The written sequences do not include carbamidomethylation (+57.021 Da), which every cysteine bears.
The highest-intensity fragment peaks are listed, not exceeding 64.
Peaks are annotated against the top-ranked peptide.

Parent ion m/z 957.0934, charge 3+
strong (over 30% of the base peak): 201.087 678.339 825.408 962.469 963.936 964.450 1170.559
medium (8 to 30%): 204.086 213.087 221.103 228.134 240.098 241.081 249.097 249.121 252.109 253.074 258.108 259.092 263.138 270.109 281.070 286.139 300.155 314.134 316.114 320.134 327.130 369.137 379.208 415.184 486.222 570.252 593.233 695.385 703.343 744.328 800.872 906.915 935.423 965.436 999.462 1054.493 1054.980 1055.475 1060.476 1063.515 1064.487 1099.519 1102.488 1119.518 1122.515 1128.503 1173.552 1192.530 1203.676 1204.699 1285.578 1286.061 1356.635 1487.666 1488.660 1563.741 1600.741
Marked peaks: 379.208 [y3+ +GFR], 678.339 [y6+ +PMA], 825.408 [y7+ +F], 962.469 [y8+ +H], 1099.519 [y9+ +H], 1170.559 [y10+ +A], 1285.578 [y11+ +D], 1356.635 [y12+ +A], 1487.666 [y13+ +M], 744.328 [y13++], 1600.741 [y14+ +L], 800.872 [y14++], 906.915 [y16++ +PD], 935.423 [y17++ +G], 963.936 [y18++ +G], 999.462 [y19++ +A], 1192.530 [y22++ +EEQ], 201.087 [b2+ +AE], 300.155 [b3+ +V], 486.222 [b5+ +GE], 1054.493 [y20-H2O++], 1054.980 [y20-NH3++], 213.087 [PD internal], 240.098 [EQ-H2O internal], 241.081 [EE-H2O internal], 258.108 [EQ internal], 259.092 [EE internal], 270.109 [GPD internal], 286.139 [EVG internal], 316.114 [GEE internal], 327.130 [GGPD internal], 415.184 [EVGE internal], 1055.475 [y20-NH3++ isotope], 1488.660 [y13+ isotope]
Likeliest peptide: AEVGEEEQAGGPDLMADAHHFPMAGFR (confidence 99%)
PTMs: none | Precursor mass error: -0.4 ppm | Backbone bonds with an ion: 17 of 26 | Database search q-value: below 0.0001 | Protein match: Uncharacterized protein (CT47C1, A0AC11C505) | Position in protein: 71-97 | Species: Ovis aries | Neutral mass: 2868.258 Da

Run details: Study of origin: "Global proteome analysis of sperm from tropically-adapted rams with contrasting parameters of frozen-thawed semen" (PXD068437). Sample origin: Ovis aries. Label-free shotgun proteomics of sperm from tropically adapted hair rams classified as high or low semen freezability based on the loss of post-thaw motility. Each ram contributed two pooled sperm samples, from odd- and even-numbered collection days, each run in technical duplicate. The aim was to find proteins linked to sperm cryotolerance. Recorded for this sample: strain: hair sheep. Proteins were proteolysed with trypsin. MS used: Q Exactive Plus.